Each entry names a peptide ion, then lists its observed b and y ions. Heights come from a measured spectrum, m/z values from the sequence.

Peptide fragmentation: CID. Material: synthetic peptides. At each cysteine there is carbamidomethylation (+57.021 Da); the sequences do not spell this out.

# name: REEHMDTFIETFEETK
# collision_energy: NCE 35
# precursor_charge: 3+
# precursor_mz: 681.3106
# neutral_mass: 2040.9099
picco 248.160: 5.2 = y2 | picco 253.626: 1.0 = y4 2+ | picco 276.630: 5.4 = b4 2+ | picco 286.151: 3.2 = b2 | picco 327.161: 0.2 = y5 2+ | picco 342.150: 7.2 = b5 2+ |
picco 377.203: 4.5 = y3 | picco 399.664: 47.1 = b6 2+ | picco 415.194: 4.3 = b3 | picco 442.206: 3.5 = y7 2+ | picco 450.187: 40.4 = b7 2+ | picco 498.748: 6.3 = y8 2+ |
picco 506.246: 14.4 = y4 | picco 523.722: 56.3 = b8 2+ | picco 552.253: 29.8 = b4 | picco 572.282: 6.1 = y9 2+ | picco 580.264: 57.3 = b9 2+ | picco 622.806: 2.7 = y10 2+ |
picco 644.785: 54.5 = b10 2+ | picco 653.314: 45.6 = y5 | picco 695.309: 15.8 = b11 2+ | picco 754.362: 48.4 = y6 | picco 768.843: 3.2 = b12 2+ | picco 798.320: 8.2 = b6 |
picco 814.369: 2.7 = y13 2+ | picco 833.364: 16.3 = b13 2+ | picco 883.404: 100.0 = y7 | picco 897.886: 34.4 = b14 2+ | picco 899.368: 15.0 = b7 | picco 943.412: 1.0 = y15 2+ |
picco 948.409: 14.4 = b15 2+ | picco 996.488: 56.2 = y8 | picco 1046.436: 18.6 = b8 | picco 1143.557: 13.2 = y9 | picco 1159.520: 5.4 = b9 | picco 1244.604: 10.4 = y10 |
picco 1288.563: 0.6 = b10 | picco 1359.631: 5.4 = y11 | picco 1389.610: 1.2 = b11 | picco 1490.672: 0.8 = y12 | picco 1536.679: 0.2 = b12

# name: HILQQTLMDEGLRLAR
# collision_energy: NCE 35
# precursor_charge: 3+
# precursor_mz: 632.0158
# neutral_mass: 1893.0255
picco 246.156: 0.3 = y2 | picco 251.150: 8.1 = b2 | picco 258.174: 0.4 = y4 2+ | picco 310.679: 0.3 = b5 2+ | picco 343.227: 2.6 = y6 2+ | picco 359.240: 0.6 = y3 |
picco 361.203: 0.3 = b6 2+ | picco 364.234: 1.3 = b3 | picco 407.748: 7.7 = y7 2+ | picco 465.262: 1.6 = y8 2+ | picco 483.265: 0.6 = b8 2+ | picco 492.293: 1.6 = b4 |
picco 515.341: 0.9 = y4 | picco 530.782: 2.2 = y9 2+ | picco 540.779: 1.1 = b9 2+ | picco 587.324: 3.4 = y10 2+ | picco 605.300: 6.0 = b10 2+ | picco 620.352: 13.8 = b5 |
picco 628.425: 0.1 = y5 | picco 637.848: 1.6 = y11 2+ | picco 685.447: 1.8 = y6 | picco 690.353: 1.1 = b12 2+ | picco 701.877: 5.5 = y12 2+ | picco 721.399: 0.5 = b6 |
picco 765.906: 11.7 = y13 2+ | picco 768.404: 1.9 = b13 2+ | picco 814.489: 4.2 = y7 | picco 822.448: 100.0 = y14 2+ | picco 824.946: 1.4 = b14 2+ | picco 834.483: 8.0 = b7 |
picco 860.464: 2.9 = b15 2+ | picco 878.991: 18.7 = y15 2+ | picco 929.516: 0.3 = y8 | picco 965.524: 0.3 = b8 | picco 1060.557: 0.3 = y9 | picco 1080.551: 2.5 = b9 |
picco 1173.641: 0.1 = y10 | picco 1209.593: 0.6 = b10 | picco 1266.615: 0.1 = b11 | picco 1274.688: 0.1 = y11 | picco 1379.699: 0.1 = b12

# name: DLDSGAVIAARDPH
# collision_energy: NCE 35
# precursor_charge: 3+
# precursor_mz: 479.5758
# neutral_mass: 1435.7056
picco 156.077: 1.7 = y1 | picco 229.118: 15.9 = b2 | picco 253.130: 19.3 = y2 | picco 298.151: 0.3 = y5 2+ | picco 333.670: 0.5 = y6 2+ | picco 344.145: 7.0 = b3 |
picco 368.156: 0.3 = y3 | picco 390.212: 1.2 = y7 2+ | picco 431.177: 3.7 = b4 | picco 439.746: 3.8 = y8 2+ | picco 488.199: 0.7 = b5 | picco 503.775: 7.6 = y10 2+ |
picco 524.258: 0.1 = y4 | picco 535.285: 0.6 = b11 2+ | picco 547.291: 30.8 = y11 2+ | picco 559.236: 1.5 = b6 | picco 592.799: 28.5 = b12 2+ | picco 604.805: 100.0 = y12 2+ |
picco 641.325: 0.9 = b13 2+ | picco 658.304: 2.3 = b7 | picco 666.332: 1.4 = y6 | picco 771.388: 1.5 = b8 | picco 779.416: 0.1 = y7 | picco 842.425: 2.0 = b9 |
picco 913.463: 0.4 = b10 | picco 1069.564: 0.1 = b11